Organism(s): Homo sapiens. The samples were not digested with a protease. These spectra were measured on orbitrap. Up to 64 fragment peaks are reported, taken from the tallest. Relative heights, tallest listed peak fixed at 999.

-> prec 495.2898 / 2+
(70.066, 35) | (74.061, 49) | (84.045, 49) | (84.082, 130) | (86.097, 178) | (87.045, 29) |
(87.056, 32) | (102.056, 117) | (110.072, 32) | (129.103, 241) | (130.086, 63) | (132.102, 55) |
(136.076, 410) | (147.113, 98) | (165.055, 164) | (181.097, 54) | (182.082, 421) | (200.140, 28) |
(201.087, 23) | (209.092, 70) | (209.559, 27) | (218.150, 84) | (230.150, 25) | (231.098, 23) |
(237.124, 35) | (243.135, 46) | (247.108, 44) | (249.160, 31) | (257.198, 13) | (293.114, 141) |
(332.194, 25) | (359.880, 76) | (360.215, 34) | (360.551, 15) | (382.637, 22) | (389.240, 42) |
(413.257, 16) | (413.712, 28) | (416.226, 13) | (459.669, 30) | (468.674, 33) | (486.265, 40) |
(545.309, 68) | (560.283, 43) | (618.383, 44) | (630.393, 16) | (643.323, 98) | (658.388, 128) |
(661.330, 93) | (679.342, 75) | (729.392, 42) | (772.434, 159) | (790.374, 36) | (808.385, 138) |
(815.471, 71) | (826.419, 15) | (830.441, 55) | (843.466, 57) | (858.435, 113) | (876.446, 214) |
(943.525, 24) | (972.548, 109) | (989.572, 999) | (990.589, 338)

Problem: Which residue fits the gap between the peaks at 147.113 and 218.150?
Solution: With a residue mass of 71.037, alanine (A) matches the gap of 71.037.

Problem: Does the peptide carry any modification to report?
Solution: No, none.

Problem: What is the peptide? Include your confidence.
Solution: TRSSILNAK (near certain, 99%)

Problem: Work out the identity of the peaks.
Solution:
  147.113 y1 +K
  218.150 y2 +A
  332.194 y3 +N
  545.309 b5
  658.388 b6 +L
  772.434 b7 +N
  843.466 b8 +A
  129.103 y1-H2O
  130.086 y1-NH3
  200.140 y2-H2O
  74.061 a1
  630.393 a6
  815.471 a8
  989.572 p
  84.082 K-NH3 immonium
  86.097 L/I immonium
  87.056 N immonium

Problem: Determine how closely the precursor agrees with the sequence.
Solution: The theoretical m/z is 495.2905, which gives an error of -1.5 ppm.

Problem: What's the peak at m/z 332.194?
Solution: The ion y3 gives the peak at m/z 332.194; it corresponds to the last 3 residues (NAK), charge 1+.